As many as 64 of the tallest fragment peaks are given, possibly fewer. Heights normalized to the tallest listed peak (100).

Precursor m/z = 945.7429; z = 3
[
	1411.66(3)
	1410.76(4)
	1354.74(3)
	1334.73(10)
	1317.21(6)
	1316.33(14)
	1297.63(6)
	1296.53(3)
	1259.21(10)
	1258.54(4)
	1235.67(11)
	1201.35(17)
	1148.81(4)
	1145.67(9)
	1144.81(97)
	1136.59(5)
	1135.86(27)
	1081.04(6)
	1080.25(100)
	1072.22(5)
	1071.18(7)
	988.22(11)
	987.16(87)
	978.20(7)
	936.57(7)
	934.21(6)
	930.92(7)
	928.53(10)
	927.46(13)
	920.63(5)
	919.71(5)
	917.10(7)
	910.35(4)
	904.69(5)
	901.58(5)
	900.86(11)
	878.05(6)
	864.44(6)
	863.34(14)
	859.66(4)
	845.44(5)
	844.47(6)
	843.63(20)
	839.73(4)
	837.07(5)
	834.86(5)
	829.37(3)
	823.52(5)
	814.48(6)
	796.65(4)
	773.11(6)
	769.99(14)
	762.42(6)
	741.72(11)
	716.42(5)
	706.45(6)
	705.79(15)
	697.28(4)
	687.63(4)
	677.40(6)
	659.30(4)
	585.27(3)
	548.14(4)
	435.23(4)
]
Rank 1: GFDDIEWGDDFGAPHETAIAEHYDK (99%)
Mods: none | Monoisotopic mass: 2834.2096 Da | Mass error: -1.0 ppm | Matched intensity: 65% | Bonds covered: 12 of 24 | Protein: Asparagine--tRNA ligase (asnS, P39772) | Protein's organism: Bacillus subtilis
Assigned peaks:
435.23: b4
548.14: b5
659.30: b6-H2O
677.40: b6
705.79: y12²⁺
741.72: y13²⁺
762.42: y6
769.99: y14²⁺
843.63: y15²⁺
863.34: b7
864.44: b7+i
900.86: y16²⁺
987.16: y18²⁺
1080.25: y19²⁺
1135.86: y20-H2O²⁺ or y20-NH3²⁺
1144.81: y20²⁺
1201.35: y21²⁺
1258.54: y22²⁺
1297.63: b11
1316.33: y23²⁺
1410.76: y12
1411.66: y12+i

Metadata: This one is from Bacillus subtilis subsp. subtilis str. 168. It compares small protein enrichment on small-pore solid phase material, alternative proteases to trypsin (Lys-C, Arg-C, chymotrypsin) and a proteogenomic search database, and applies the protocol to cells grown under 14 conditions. Sample details: strain: 168 trp+; material: cells (intracellular proteins); extract: Lys-C digest; method: LTQ Orbitrap Elite, CID. The sample was digested using trypsin. Fragmentation used: CID. MS2 resolution: low (0.5 m/z tolerance).